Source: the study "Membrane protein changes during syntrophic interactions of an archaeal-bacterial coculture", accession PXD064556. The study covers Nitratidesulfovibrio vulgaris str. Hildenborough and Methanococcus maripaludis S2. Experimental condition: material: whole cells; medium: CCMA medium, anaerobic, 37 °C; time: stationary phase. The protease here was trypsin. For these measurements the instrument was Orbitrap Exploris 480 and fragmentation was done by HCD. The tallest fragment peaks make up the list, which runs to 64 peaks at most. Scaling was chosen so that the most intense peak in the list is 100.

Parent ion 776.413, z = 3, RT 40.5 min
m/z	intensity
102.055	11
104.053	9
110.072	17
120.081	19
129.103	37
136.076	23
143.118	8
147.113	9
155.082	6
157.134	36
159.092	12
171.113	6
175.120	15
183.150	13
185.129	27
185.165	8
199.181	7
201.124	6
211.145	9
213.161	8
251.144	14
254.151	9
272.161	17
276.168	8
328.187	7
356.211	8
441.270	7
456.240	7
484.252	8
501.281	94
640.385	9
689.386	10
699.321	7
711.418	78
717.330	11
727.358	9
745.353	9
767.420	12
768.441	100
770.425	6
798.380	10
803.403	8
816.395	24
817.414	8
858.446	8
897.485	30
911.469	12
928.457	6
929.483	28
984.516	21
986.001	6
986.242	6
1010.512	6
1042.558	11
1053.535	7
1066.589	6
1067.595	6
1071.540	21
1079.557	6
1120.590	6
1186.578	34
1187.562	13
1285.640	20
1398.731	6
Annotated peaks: 175.120 y1; 276.168 y2; 501.281 y4; 251.144 y4 2+; 711.418 y6; 356.211 y6 2+; 768.441 y7; 897.485 y8; 984.516 y9; 1071.540 y10; 1186.578 y11; 1285.640 y12; 1398.731 y13; 185.129 b2; 272.161 b3; 717.330 b8; 816.395 b9; 929.483 b10; 1042.558 b11; 484.252 y4-NH3; 1053.535 y10-H2O; 254.151 b3-H2O; 699.321 b8-H2O; 798.380 b9-H2O; 911.469 b10-H2O; 157.134 a2; 143.118 int. AV-CO; 155.082 int. GP; 171.113 int. AV; 183.150 int. PL-CO; 185.165 int. VL-CO; 201.124 int. LS; 211.145 int. PL; 213.161 int. VL; 328.187 int. LVD; 441.270 int. LLVD; 102.055 immonium E; 104.053 immonium M
Candidate: ALSMADGAVLLVDSSEGPLPQTR
Chance of being right: 90%
Elemental formula: C99H167N27O35S; Bond coverage: 15 of 22; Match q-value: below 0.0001; Protein's organism: Nitratidesulfovibrio vulgaris; Observed mass: 2326.217 Da